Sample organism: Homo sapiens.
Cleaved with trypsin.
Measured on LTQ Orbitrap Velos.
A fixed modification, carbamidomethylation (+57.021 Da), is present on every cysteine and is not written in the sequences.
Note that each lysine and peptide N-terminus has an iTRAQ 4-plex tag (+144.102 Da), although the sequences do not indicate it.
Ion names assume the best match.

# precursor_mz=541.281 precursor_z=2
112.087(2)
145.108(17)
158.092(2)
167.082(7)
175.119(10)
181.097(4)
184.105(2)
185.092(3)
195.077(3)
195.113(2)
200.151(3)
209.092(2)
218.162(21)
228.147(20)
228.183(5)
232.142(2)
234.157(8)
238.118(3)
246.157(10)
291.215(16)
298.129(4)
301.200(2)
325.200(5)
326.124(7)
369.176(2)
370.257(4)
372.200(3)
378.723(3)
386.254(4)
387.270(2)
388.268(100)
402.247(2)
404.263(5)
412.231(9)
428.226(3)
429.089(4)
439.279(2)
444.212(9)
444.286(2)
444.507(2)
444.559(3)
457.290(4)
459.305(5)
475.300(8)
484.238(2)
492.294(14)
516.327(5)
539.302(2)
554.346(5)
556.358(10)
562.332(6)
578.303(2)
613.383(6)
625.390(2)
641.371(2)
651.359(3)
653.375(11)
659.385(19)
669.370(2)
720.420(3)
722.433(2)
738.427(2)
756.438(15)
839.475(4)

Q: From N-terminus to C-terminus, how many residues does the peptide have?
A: Its length is 7 residues.

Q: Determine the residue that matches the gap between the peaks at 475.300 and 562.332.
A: The gap equals 87.032 and corresponds to serine (S), which has a residue mass of 87.032.

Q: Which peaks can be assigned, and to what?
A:
* 291.215 = y1 +K
* 388.268 = y2 +P
* 475.300 = y3 +S
* 562.332 = y4 +S
* 659.385 = y5 +P
* 756.438 = y6 +P
* 378.723 = y6 2+
* 326.124 = b1 +T(+79.97)
* 370.257 = y2-H2O
* 457.290 = y3-H2O
* 641.371 = y5-H2O
* 738.427 = y6-H2O
* 325.200 = b2-H3PO4
* 298.129 = a1
* 492.294 = precursor-H3PO4 2+
* 167.082 = internal PS-H2O
* 185.092 = internal PS
* 195.113 = internal PP
* 369.176 = internal PPSS
* 145.108 = intact tag

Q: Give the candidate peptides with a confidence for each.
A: T(+79.97)PPSSPK [0.99]

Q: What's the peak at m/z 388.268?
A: Ion: y2. m/z: 388.268. Corresponds to the last 2 residues (PK), charge 1+.